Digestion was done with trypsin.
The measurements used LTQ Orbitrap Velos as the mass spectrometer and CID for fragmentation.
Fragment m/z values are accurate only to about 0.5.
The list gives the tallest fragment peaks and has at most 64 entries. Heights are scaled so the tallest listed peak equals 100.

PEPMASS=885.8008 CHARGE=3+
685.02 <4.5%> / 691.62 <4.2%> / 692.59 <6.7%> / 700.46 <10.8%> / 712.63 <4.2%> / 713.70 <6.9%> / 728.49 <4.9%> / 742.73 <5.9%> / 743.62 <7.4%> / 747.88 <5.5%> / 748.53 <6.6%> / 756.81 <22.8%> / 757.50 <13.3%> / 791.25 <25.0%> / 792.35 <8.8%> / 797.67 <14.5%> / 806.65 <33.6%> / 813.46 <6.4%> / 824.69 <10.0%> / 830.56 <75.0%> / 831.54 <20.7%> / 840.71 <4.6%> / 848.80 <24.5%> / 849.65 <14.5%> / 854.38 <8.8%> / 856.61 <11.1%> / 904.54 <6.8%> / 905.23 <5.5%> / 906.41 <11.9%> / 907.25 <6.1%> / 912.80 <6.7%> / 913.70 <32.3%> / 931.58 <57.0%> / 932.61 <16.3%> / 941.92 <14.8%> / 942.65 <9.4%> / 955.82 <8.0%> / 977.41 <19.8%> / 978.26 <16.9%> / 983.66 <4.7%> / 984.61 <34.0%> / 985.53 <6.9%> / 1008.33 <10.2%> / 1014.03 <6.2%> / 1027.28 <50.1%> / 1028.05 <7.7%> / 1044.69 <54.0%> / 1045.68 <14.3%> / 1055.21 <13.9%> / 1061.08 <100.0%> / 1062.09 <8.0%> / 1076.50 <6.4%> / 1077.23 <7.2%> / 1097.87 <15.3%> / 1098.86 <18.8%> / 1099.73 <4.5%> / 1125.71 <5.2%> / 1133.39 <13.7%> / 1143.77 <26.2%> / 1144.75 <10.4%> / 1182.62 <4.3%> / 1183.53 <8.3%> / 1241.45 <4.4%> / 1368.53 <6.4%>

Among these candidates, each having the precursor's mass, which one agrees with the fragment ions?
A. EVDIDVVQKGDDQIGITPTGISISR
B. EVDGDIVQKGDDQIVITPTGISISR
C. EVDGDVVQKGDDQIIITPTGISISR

Option: B; peptide: EVDGDIVQKGDDQIVITPTGISISR.

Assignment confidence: 0.99
Assignments: 700.46 (b13++ or a7), 728.49 (b7), 756.81 (b14++), 797.67 (b15-H2O++), 806.65 (b15++), 830.56 (y8), 831.54 (y8 isotope), 856.61 (b8), 904.54 (b17-H2O++), 913.70 (b17++), 931.58 (y9), 932.61 (y9 isotope), 984.61 (b9), 985.53 (b9 isotope), 1044.69 (y10), 1045.68 (y10 isotope), 1097.87 (b21++), 1125.71 (y11-H2O), 1143.77 (y11), 1144.75 (y11 isotope), 1241.45 (b24++)